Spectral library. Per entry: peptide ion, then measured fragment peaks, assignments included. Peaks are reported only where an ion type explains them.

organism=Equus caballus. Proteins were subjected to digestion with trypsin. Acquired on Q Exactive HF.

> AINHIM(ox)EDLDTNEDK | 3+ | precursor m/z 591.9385
<pre>
130.0866/12.87 y1-NH3
147.1136/21.55 y1
157.1341/100.00 a2
185.1291/17.15 b2
199.0720/11.87 internal-DT-H2O
216.0987/9.83 internal-TN
217.0828/4.69 internal-DT
224.1151/9.27 internal-NH-CO
227.0667/9.42 internal-ED-H2O
244.0932/9.81 internal-NE
245.0775/10.21 internal-ED
252.1098/46.95 internal-NH
262.1407/35.96 y2
359.1203/5.05 internal-NED
365.1942/30.05 internal-INH
373.1714/22.97 y3-H2O
391.1831/11.19 y3
408.2358/14.67 a4
436.2316/22.86 b4
460.1702/4.73 internal-DTNE
505.2265/16.13 y4
512.2305/9.75 internal-NHIM(ox)
521.3206/14.67 a5
549.3167/27.12 b5
606.2741/46.44 y5
696.3506/20.24 b6
703.2935/8.31 y6-H2O
721.3022/52.44 y6
825.3905/4.66 b7
834.3831/21.17 y7
876.4222/11.47 b8-CH4SO
940.4230/24.37 b8
949.4127/4.84 y8
</pre>
Conf.: confident

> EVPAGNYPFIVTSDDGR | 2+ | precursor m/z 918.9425
<pre>
136.0761/5.08 imm Y
141.1021/8.89 internal-PA-CO
169.0974/18.09 internal-PA
175.1194/4.52 y1
201.1238/21.81 a2
226.1185/8.27 internal-PAG
232.1410/30.71 y2
340.1620/24.76 internal-PAGN
347.1680/9.12 y3
358.2127/7.11 internal-PFI
503.2261/18.13 internal-PAGNY
650.2728/24.41 y6
749.3412/18.08 y7
1106.5496/100.00 y10
1269.6094/10.27 y11
1440.6693/4.94 y13
</pre>
Conf.: confident